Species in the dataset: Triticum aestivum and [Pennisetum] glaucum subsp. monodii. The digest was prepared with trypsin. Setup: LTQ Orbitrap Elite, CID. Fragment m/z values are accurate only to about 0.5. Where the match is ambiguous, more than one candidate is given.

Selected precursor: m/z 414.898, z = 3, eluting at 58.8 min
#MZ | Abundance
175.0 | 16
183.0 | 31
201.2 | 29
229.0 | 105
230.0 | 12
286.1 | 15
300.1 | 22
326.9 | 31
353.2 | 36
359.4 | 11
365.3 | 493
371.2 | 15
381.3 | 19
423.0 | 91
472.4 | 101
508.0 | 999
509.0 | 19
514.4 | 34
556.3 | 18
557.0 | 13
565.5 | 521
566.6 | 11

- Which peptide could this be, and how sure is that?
  IDAVDPSTIRR
ID confidence: 99%
Runners-up: none close

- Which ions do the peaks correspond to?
  201.2 is a2 | 229.0 is b2 | 300.1 is b3 | 365.3 is y6 2+ | 423.0 is y7 2+ | 472.4 is y8 2+ | 508.0 is y9 2+ | 514.4 is b5 | 565.5 is y10 2+

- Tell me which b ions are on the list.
  b2, b3 and b5.